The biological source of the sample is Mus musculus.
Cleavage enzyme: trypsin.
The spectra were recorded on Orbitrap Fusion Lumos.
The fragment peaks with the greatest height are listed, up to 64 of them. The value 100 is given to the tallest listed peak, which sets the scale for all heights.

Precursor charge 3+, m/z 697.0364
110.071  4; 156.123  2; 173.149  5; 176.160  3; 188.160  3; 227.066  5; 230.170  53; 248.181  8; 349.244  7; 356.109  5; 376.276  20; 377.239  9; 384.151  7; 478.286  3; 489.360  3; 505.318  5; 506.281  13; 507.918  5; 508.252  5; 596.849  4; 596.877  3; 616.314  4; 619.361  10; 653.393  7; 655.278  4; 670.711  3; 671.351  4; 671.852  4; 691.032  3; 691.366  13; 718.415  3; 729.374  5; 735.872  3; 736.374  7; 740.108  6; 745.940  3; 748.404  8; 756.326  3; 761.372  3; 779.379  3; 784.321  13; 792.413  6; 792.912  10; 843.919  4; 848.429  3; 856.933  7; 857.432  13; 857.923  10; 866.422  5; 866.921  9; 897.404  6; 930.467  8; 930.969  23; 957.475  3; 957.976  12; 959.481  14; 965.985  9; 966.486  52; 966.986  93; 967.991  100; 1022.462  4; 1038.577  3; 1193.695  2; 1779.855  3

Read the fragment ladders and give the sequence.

Precursor neutral mass is 2088.087 Da (m/z 697.0364, charge state 3+).

y fragments, read from the C-terminus, starting with one water and one proton (19.018):
y1 376.276: +357.258 = K(+229.16)
y2 505.318: +129.042 = E
y3 619.361: +114.043 = N
y4 748.404: +129.043 = E
From the final y ion to the full peptide (MH+): 1340.69 = residues not identified by this step

b ions: N-terminus first, starting mass one proton (1.007):
b1 377.239: +376.232 = F with the terminal +229.16
b2 506.281: +129.042 = E
b3 655.278: +148.997 = C(+45.99)
b4 784.321: +129.043 = E
b5 897.404: +113.083 = L/I

Given the precursor mass, the b ion at 897.404 and the y ion at 748.404 break bonds that are 444.29 apart: possibly K(+229.16) + S

Sequence with mass gaps: [+229.1629]-FEC[+45.9877]EL[gap 444.29]ENEK[+229.1629]. Each L may be isoleucine.

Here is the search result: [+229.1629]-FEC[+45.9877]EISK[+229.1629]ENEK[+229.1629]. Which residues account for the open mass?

- SK[+229.1629]: calculated 444.290, observed 444.29
Whole peptide: calculated 2088.084 Da, measured 2088.087.

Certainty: very high
Peak annotations:
- tag ion, 230.170
- a1, 349.244
- y1, 376.276
- b1, 377.239
- a2, 478.286
- y2, 505.318
- b2, 506.281
- y6^2, 596.849
- y3, 619.361
- y7^2, 653.393
- b3, 655.278
- b7^2, 671.351
- b7^2 13C, 671.852
- parent-18^3, 691.032
- parent-17^3, 691.366
- b8^2, 735.872
- y4, 748.404
- a4, 756.326
- b4, 784.321
- y9^2, 792.413
- y9^2 13C, 792.912
- y10^2, 856.933
- y10^2 13C, 857.432
- b5, 897.404